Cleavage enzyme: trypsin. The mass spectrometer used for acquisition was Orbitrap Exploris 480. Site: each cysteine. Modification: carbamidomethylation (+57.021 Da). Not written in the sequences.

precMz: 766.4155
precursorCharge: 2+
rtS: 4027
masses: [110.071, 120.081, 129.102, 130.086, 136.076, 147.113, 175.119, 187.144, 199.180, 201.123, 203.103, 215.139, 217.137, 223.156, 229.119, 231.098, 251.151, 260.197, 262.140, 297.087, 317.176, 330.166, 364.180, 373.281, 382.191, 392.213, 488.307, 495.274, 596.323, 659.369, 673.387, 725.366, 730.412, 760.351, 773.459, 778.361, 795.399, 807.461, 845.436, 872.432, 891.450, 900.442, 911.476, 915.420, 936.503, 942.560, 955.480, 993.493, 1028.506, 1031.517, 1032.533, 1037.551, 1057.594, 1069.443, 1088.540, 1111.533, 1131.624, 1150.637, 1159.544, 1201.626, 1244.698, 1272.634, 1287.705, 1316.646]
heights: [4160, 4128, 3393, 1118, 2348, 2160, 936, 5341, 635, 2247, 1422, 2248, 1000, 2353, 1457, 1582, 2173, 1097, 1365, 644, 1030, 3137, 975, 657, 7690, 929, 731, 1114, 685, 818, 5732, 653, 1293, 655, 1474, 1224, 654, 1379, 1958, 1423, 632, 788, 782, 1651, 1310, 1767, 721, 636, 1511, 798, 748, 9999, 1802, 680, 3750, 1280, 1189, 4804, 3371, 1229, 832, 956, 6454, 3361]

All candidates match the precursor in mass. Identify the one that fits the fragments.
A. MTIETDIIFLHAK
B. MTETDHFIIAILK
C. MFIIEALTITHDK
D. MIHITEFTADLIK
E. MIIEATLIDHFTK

The answer is MIHITEFTADLIK, option D. Matches among the b and y ions: 2 for A, 5 for B, 2 for C, 16 for D and 2 for E.

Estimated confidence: confident, 99%
Fragment assignments:
ion	m/z
y1+	147.113
y2+	260.197
y3+	373.281
y4+	488.307
y7+	807.461
y8+	936.503
y9+	1037.551
y10+	1150.637
y11+	1287.705
b3+	382.191
b4+	495.274
b5+	596.323
b6+	725.366
b7+	872.432
b10+	1159.544
b11+	1272.634
y1-H2O+	129.102
y1-NH3+	130.086
b3-H2O+	364.180
a2+	217.137
internal-IT-CO	187.144
internal-DL-CO	201.123
internal-TE-CO	203.103
internal-IT	215.139
internal-IH-CO	223.156
internal-DL	229.119
internal-TE	231.098
internal-IH	251.151
H immonium	110.071
F immonium	120.081